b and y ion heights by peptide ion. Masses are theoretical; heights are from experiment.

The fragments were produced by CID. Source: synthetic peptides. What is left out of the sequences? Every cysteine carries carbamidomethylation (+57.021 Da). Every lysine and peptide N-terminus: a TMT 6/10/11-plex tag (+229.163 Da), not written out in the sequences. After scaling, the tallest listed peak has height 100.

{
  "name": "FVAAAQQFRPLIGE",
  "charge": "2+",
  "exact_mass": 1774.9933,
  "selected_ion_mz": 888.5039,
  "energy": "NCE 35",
  "peak_list": [[318.166, 1, "y3"], [377.239, 46, "b1"], [476.307, 49, "b2"], [528.303, 11, "y5"], [547.344, 54, "b3"], [618.381, 52, "b4"], [624.856, 38, "b9^2"], [650.854, 2, "y12^2"], [673.383, 4, "b10^2"], [684.404, 19, "y6"], [689.418, 33, "b5"], [729.925, 42, "b11^2"], [786.467, 47, "b12^2"], [814.977, 22, "b13^2"], [817.477, 26, "b6"], [831.472, 22, "y7"], [945.536, 28, "b7"], [959.531, 23, "y8"], [1087.589, 28, "y9"], [1092.604, 18, "b8"], [1158.627, 63, "y10"], [1229.664, 65, "y11"], [1248.705, 22, "b9"], [1300.701, 100, "y12"], [1399.769, 69, "y13"], [1458.842, 2, "b11"]]
}

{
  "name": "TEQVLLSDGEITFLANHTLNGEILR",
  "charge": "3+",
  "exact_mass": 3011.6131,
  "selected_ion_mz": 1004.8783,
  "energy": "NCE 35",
  "peak_list": [[331.218, 2, "b1"], [351.201, 2, "y6^2"], [401.287, 13, "y3"], [458.267, 4, "y8^2"], [460.260, 12, "b2"], [526.796, 5, "y9^2"], [530.330, 5, "y4"], [583.817, 13, "y10^2"], [587.351, 24, "y5"], [588.319, 29, "b3"], [619.336, 11, "y11^2"], [675.878, 6, "y12^2"], [687.387, 46, "b4"], [701.394, 25, "y6"], [749.412, 40, "y13^2"], [799.936, 9, "y14^2"], [800.472, 81, "b5"], [814.478, 33, "y7"], [856.478, 18, "y15^2"], [913.556, 100, "b6"], [915.526, 82, "y8"], [920.999, 8, "y16^2"], [949.510, 40, "y17^2"], [1049.555, 23, "b17^2"], [1050.540, 29, "y19^2"], [1052.585, 38, "y9"], [1100.078, 18, "b18^2"], [1107.082, 4, "y20^2"], [1115.615, 37, "b8"], [1156.620, 13, "b19^2"], [1163.624, 13, "y21^2"], [1166.628, 51, "y10"], [1172.636, 9, "b9"], [1213.642, 24, "b20^2"], [1237.665, 55, "y11"], [1242.153, 5, "b21^2"], [1277.187, 9, "y23^2"], [1301.679, 36, "b10"], [1306.674, 24, "b22^2"], [1341.708, 3, "y24^2"], [1350.749, 31, "y12"], [1363.216, 15, "b23^2"], [1414.763, 24, "b11"], [1419.758, 31, "b24^2"], [1497.817, 18, "y13"], [1515.810, 9, "b12"], [1598.865, 18, "y14"], [1662.879, 6, "b13"], [1711.949, 2, "y15"], [1775.963, 6, "b14"], [1847.000, 4, "b15"], [1961.043, 5, "b16"]]
}

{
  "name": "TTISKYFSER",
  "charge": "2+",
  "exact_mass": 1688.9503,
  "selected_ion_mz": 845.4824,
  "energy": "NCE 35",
  "peak_list": [[304.162, 4, "y2"], [331.218, 26, "b1"], [391.194, 9, "y3"], [432.266, 29, "b2"], [495.323, 12, "b5^2"], [529.795, 10, "y6^2"], [538.262, 18, "y4"], [545.350, 25, "b3"], [573.311, 10, "y7^2"], [576.855, 20, "b6^2"], [629.853, 13, "y8^2"], [632.382, 12, "b4"], [650.389, 27, "b7^2"], [680.377, 30, "y9^2"], [693.905, 28, "b8^2"], [701.325, 35, "y5"], [758.427, 100, "b9^2"], [989.640, 30, "b5"], [1058.583, 21, "y6"], [1145.615, 77, "y7"], [1152.703, 22, "b6"], [1258.699, 25, "y8"], [1299.771, 25, "b7"], [1359.747, 60, "y9"], [1386.803, 10, "b8"], [1515.846, 87, "b9"]]
}

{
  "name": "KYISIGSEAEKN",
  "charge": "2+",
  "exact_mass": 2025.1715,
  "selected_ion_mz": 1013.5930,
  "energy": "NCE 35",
  "peak_list": [[490.319, 12, "y2"], [587.428, 27, "b1"], [604.376, 1, "b7^2"], [619.361, 3, "y3"], [638.851, 2, "y10^2"], [668.897, 6, "b8^2"], [690.398, 13, "y4"], [704.416, 2, "b9^2"], [750.491, 27, "b2"], [768.937, 5, "b10^2"], [819.441, 3, "y5"], [863.576, 32, "b3"], [906.473, 6, "y6"], [947.566, 100, "b11^2"], [950.608, 22, "b4"], [963.494, 24, "y7"], [1063.692, 16, "b5"], [1076.578, 6, "y8"], [1120.713, 6, "b6"], [1163.611, 24, "y9"], [1207.745, 4, "b7"], [1276.695, 9, "y10"], [1336.788, 17, "b8"], [1407.825, 7, "b9"], [1439.758, 16, "y11"], [1536.867, 18, "b10"]]
}

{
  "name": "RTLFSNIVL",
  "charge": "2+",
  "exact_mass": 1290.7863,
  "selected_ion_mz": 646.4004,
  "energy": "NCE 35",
  "peak_list": [[231.170, 5, "y2"], [344.254, 14, "y3"], [374.239, 2, "b4^2"], [417.755, 1, "b5^2"], [458.297, 2, "y4"], [474.777, 44, "b6^2"], [487.319, 2, "b2"], [531.319, 100, "b7^2"], [580.853, 99, "b8^2"], [600.403, 2, "b3"], [747.471, 3, "b4"], [834.503, 1, "b5"], [948.546, 13, "b6"], [1061.630, 16, "b7"], [1160.699, 2, "b8"]]
}

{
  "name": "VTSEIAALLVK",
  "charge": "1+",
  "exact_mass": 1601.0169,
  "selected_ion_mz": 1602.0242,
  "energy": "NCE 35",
  "peak_list": [[475.344, 4, "y2"], [517.318, 2, "b3"], [588.428, 9, "y3"], [646.361, 21, "b4"], [701.512, 7, "y4"], [759.445, 26, "b5"], [772.549, 7, "y5"], [830.482, 40, "b6"], [843.586, 8, "y6"], [901.519, 86, "b7"], [956.671, 6, "y7"], [1014.603, 100, "b8"], [1085.713, 2, "y8"], [1127.687, 78, "b9"], [1172.745, 4, "y9"], [1226.756, 43, "b10"], [1273.793, 11, "y10"]]
}

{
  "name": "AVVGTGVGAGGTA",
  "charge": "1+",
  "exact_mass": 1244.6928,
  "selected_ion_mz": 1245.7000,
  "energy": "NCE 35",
  "peak_list": [[400.276, 11, "b2"], [433.204, 1, "y6"], [499.344, 23, "b3"], [532.273, 2, "y7"], [556.366, 18, "b4"], [589.294, 3, "y8"], [657.413, 31, "b5"], [714.435, 47, "b6"], [747.363, 4, "y10"], [813.503, 57, "b7"], [846.432, 7, "y11"], [870.525, 35, "b8"], [941.562, 52, "b9"], [945.500, 3, "y12"], [998.583, 26, "b10"], [1055.605, 28, "b11"], [1156.652, 100, "b12"]]
}

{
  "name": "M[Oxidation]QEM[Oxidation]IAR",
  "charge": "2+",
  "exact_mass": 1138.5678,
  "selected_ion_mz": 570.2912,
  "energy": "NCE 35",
  "peak_list": [[505.264, 2, "b2"], [506.276, 100, "y4"], [634.307, 2, "b3"], [965.463, 1, "b6"]]
}

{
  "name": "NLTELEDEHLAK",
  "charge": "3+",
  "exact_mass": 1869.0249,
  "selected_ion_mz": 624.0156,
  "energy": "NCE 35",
  "peak_list": [[344.213, 2, "b1"], [349.232, 11, "y4^2"], [376.276, 19, "y1"], [413.753, 11, "y5^2"], [447.313, 100, "y2"], [457.297, 2, "b2"], [471.266, 5, "y6^2"], [535.788, 2, "y7^2"], [558.345, 3, "b3"], [560.397, 60, "y3"], [592.330, 7, "y8^2"], [655.825, 83, "b9^2"], [656.851, 12, "y9^2"], [687.387, 14, "b4"], [697.456, 8, "y4"], [712.367, 41, "b10^2"], [747.885, 14, "b11^2"], [763.917, 2, "y11^2"], [800.472, 7, "b5"], [826.498, 2, "y5"], [929.514, 11, "b6"], [941.525, 1, "y6"], [1044.541, 29, "b7"], [1173.584, 29, "b8"]]
}